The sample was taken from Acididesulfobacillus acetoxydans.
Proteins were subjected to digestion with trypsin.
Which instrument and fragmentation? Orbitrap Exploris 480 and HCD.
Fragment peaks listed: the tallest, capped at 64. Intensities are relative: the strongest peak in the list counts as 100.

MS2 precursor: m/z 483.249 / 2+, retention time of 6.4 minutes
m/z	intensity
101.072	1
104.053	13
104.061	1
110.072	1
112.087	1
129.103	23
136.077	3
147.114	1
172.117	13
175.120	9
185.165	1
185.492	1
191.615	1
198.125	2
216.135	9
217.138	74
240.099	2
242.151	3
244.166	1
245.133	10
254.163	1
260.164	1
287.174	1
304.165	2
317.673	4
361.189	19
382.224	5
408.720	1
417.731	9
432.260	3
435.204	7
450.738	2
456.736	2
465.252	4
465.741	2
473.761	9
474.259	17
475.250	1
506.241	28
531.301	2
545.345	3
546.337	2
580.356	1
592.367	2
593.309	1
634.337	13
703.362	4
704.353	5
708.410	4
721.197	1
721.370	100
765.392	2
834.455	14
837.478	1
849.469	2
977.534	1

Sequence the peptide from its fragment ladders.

The precursor ion (m/z 483.249, charge 2+) has a neutral mass of 964.483 Da.

y ions in order from the C-terminus, measured from water plus a proton (19.018):
y1 175.120: +156.102 = R
y2 304.165: +129.045 = E
y3 435.204: +131.039 = M
y4 506.241: +71.037 = A
y5 634.337: +128.096 = K
y6 721.370: +87.033 = S
y7 834.455: +113.085 = L/I
Last y ion to whole peptide (MH+): 131.04 = M

b series | from N-terminus | start H+ (1.007):
b2 245.133: +244.126 = tentatively F + P, or L/I + M, order unknown
b 531.301: +286.168 = an unresolved gap
(MH+ - H2O) less the final b ion: 416.18 = an unresolved gap

The peptide assignment is MISKAMER, for which the calculated mass is 964.483 Da. Note that the steps do not separate L from I.

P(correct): 90%
Identified fragments: {"immonium M": 104.053, "immonium R-NH3": 112.087, "y(1)": 175.120, "int(SK-H2O)": 198.125, "int(SK)": 216.135, "a(2)": 217.138, "b(2)": 245.133, "int(SKA)": 287.174, "y(2)": 304.165, "y(5)^2": 317.673, "y(6)^2": 361.189, "y(7)^2": 417.731, "y(3)": 435.204, "y(4)": 506.241, "b(5)": 531.301, "y(5)": 634.337, "y(6)-H2O": 703.362, "y(6)": 721.370, "y(7)": 834.455}